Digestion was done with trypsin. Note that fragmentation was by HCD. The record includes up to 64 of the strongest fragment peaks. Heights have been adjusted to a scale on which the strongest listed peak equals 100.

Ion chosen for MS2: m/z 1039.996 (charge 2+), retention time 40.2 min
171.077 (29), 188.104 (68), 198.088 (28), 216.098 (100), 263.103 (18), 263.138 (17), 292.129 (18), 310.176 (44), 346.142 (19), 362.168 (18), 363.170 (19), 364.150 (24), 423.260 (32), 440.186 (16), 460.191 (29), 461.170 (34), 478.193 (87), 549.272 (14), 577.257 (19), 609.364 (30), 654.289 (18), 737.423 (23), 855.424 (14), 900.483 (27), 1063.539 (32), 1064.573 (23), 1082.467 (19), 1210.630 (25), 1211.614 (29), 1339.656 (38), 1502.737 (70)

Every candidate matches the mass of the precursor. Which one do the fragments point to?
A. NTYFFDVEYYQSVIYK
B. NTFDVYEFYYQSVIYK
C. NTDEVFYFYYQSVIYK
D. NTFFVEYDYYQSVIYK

B, NTFDVYEFYYQSVIYK. Count of matched b and y ions: 7 for A, 13 for B, 8 for C and 8 for D.

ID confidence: 99%
Assigned peaks:
  188.104 a2
  198.088 b2-H2O
  216.098 b2
  263.103 int FD
  263.138 int VY
  292.129 int YQ
  310.176 y2
  346.142 b3-NH3
  363.170 b3
  364.150 int TFD
  423.260 y3
  460.191 b4-H2O
  461.170 b4-NH3
  478.193 b4
  577.257 b5
  609.364 y5
  737.423 y6
  900.483 y7
  1063.539 y8
  1210.630 y9
  1339.656 y10
  1502.737 y11